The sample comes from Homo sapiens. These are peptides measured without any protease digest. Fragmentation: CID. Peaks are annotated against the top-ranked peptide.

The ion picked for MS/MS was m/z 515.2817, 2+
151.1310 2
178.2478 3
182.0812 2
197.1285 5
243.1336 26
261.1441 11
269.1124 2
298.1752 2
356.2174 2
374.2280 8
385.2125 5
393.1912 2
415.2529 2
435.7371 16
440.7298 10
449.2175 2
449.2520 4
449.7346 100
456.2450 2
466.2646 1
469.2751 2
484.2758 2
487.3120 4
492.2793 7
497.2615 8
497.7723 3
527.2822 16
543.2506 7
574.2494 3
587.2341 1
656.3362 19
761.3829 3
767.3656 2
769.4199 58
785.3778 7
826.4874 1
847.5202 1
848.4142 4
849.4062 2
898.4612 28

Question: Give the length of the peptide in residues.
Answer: Its length is 9 residues.

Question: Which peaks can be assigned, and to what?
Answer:
- y2-H2O, 243.1336
- y2, 261.1441
- y3-H2O, 356.2174
- y3, 374.2280
- b7^2, 385.2125
- b8-H2O^2, 440.7298
- b8^2, 449.7346
- y4, 487.3120
- b5, 543.2506
- b6, 656.3362
- b7, 769.4199
- b8, 898.4612

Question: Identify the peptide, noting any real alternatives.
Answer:
1) GRDDVLLEL (secure)

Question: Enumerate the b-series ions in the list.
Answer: b5, b6, b7 and b8.

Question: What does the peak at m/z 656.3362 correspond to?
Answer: Identity of m/z 656.3362: b6 - the first 6 residues (GRDDVL), charge 1+.

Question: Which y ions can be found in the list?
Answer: y2, y3 and y4.

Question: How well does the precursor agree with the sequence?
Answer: The mass error is -1.3 ppm, as the calculated m/z is 515.2824.